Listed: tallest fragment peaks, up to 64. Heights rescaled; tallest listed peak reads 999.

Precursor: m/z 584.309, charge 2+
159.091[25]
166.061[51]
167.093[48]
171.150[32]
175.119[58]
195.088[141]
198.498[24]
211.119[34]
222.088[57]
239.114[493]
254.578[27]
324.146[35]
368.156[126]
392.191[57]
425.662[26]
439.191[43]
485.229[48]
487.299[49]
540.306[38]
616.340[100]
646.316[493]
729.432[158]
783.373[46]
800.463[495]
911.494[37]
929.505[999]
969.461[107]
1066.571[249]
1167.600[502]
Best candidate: THEAIEAQIR
Reliability: 99%
Other candidates: nothing close
Modifications: none
Theoretical neutral mass: 1166.6044 Da
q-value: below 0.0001
Residues the ladder does not order: A7-I9
Ion assignments:
929.505  y8
800.463  y7
239.114  b2
1066.571  y9
729.432  y6
368.156  b3
616.340  y5
175.119  y1
487.299  y4
439.191  b4
911.494  y8-H2O
211.119  a2

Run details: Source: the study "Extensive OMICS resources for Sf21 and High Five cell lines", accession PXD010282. Organisms in this study: Spodoptera frugiperda and Trichoplusia ni. Experimental condition: strain: High Five; material: cells; extract: tryptic peptides, high pH reversed-phase prefractionated; method: MaxQuant Andromeda peak list, HCD FTMS. Protease: trypsin. These are deconvoluted peaks, so an ion of higher charge, the precursor included, can appear at its 1+ m/z.